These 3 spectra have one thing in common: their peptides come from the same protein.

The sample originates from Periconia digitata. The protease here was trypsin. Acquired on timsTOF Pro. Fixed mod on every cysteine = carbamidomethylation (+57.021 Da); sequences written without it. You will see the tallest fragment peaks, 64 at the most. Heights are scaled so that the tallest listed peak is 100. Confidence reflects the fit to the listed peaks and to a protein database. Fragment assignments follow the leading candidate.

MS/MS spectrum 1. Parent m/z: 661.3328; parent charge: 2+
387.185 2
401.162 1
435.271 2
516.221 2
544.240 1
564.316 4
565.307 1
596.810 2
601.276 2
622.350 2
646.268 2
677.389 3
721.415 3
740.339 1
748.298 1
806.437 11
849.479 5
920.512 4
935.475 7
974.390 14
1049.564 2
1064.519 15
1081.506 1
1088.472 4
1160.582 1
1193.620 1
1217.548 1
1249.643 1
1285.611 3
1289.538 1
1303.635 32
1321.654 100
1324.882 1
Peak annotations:
435.27  y3
564.32  y4
677.39  y5
806.44  y6
935.48  y7
1064.52  y8
596.81  y9^2
387.19  b3
516.22  b4
740.34  b6-H2O
1321.65  p
ID: EKEEELEIFR
Match confidence: 99%
Probable second peptide in the scan: AAEEAQVTFNIK (2+), giving b4 401.16, y5 622.35, y6 721.42, y7 849.48, y8 920.51

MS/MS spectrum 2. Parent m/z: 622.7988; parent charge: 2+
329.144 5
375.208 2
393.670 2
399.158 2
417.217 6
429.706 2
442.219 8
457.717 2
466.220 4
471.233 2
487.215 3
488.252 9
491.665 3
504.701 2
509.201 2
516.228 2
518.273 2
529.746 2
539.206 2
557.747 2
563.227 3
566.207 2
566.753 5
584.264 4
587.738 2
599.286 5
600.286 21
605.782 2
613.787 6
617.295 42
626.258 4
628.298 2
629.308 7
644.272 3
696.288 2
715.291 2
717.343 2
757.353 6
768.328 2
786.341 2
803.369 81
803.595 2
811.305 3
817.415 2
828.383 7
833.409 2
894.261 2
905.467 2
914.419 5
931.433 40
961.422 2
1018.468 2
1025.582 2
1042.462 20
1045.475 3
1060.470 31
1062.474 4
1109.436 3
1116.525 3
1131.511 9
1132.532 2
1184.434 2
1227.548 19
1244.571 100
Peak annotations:
417.22  y3
488.25  y4
617.30  y5
803.37  y6
931.43  y7
466.22  y7^2
1060.47  y8
1131.51  y9
442.22  b4
628.30  b5
757.35  b6
828.38  b7
471.23  y4-NH3
599.29  y5-H2O
786.34  y6-NH3
393.67  y6-NH3^2
914.42  y7-NH3
1042.46  y8-H2O
557.75  y9-NH3^2
613.79  p-H2O^2
329.14  int. AEQ
ID: LAEQWEANQR
Match confidence: 99%

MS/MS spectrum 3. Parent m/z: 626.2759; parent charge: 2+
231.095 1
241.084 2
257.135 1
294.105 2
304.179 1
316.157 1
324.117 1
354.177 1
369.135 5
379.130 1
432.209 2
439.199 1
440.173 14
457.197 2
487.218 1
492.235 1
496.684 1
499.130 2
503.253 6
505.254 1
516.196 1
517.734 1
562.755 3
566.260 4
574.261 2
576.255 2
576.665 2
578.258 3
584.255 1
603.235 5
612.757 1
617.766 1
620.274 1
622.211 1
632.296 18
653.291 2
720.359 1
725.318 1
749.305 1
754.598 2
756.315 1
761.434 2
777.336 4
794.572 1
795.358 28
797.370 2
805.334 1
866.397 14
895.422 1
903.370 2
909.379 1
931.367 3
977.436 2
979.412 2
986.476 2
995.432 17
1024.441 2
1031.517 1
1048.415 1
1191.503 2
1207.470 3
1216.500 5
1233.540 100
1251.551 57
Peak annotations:
503.25  y4
632.30  y5
795.36  y6
866.40  y7
995.43  y8
457.20  b4
749.31  b6
777.34  y6-H2O
977.44  y8-H2O
369.14  b3-NH3
440.17  b4-NH3
603.24  b5-NH3
931.37  b8-H2O
617.77  p-NH3^2
1251.55  p
ID: QQEAYEAEQR
Match confidence: 99%

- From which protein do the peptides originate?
  Cytoskeleton assembly control protein (PDIGIT_LOCUS8702, A0A9W4UFQ7).

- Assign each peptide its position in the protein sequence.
  QQEAYEAEQR (313-322), LAEQWEANQR (324-333), EKEEELEIFR (591-600).

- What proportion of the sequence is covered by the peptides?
  30 of 1048 amino acid residues (3%).